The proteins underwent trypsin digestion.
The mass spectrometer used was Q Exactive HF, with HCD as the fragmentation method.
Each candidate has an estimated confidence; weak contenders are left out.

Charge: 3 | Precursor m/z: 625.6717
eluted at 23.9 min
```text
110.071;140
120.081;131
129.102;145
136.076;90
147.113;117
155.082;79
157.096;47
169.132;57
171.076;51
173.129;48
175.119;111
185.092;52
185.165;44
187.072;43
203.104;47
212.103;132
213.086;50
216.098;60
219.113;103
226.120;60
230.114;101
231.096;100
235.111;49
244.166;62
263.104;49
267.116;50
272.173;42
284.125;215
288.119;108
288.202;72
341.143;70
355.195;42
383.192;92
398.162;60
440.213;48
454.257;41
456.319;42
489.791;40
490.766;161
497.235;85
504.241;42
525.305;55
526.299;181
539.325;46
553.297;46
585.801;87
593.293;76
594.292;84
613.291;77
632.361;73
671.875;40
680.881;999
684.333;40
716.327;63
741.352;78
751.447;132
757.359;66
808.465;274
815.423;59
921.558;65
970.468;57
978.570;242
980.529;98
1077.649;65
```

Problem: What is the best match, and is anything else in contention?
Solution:
#1 GATEGVPGEVGLGPKPGAGPK	99%

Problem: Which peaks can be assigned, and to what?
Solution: 680.88 y15++; 808.47 y9; 978.57 y11; 284.13 PGE internal; 526.30 y6; 129.10 y1-H2O; 212.10 b3-H2O; 751.45 y8; 147.11 y1; 288.12 TEG internal; 230.11 b3; 231.10 TE internal; 383.19 EGVP internal; 497.24 b6-H2O; 594.29 b7-H2O; 155.08 PG internal; 632.36 y14++; 341.14 b4-H2O; 1077.65 y12; 921.56 y10; 244.17 y2; 398.16 b5-H2O; 226.12 PGA internal; 213.09 TE-H2O internal; 440.21 PGEVG internal; 203.10 TE-CO internal; 157.10 GV internal; 539.33 y12++; 553.30 PGEVGL internal; 187.07 EG internal; 355.20 y4-NH3; 671.88 y15-H2O++; 489.79 y11++

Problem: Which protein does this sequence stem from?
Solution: Procollagen C-endopeptidase enhancer (PCOLCE, A0AAA9S0R0), residues 302 to 322.

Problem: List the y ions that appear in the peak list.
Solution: y1, y2, y6, y8, y9, y10, y11, y12, y14 and y15.

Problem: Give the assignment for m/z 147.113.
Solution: The peak at m/z 147.113 is the ion y1, which here means the last residue (K), charge 1+.

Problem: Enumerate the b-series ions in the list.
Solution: b3.